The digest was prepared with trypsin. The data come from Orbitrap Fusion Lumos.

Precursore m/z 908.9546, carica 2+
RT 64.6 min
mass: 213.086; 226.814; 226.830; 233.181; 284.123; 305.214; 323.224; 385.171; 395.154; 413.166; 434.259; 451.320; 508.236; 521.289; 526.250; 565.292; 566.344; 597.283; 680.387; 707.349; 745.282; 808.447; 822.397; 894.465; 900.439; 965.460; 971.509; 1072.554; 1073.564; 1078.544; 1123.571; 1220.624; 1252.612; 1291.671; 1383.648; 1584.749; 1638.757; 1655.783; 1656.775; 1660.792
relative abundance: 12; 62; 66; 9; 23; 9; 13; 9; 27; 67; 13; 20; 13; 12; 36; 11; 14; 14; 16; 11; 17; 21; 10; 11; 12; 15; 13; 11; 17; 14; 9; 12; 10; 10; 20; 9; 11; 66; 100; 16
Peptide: [TMTpro]-EMEQTAFSAELTR, probability 90%
Mods: a TMTpro tag on the N-terminus; Molecular formula: C71[13C]7H126N18[15N]2O27S; Calculated monoisotopic mass: 1815.8998 Da; Precursor error: -2.8 ppm; Explained intensity: 12%; Backbone bonds with an ion: 5 of 12; Measured neutral mass: 1815.895 Da
Fragment matches: {"y8": 894.465, "y10": 1123.571, "y11": 1252.612, "y12": 1383.648, "b1": 434.259, "b2": 565.292, "b4": 822.397, "precursor-NH3++": 900.439, "intact tag": 305.214}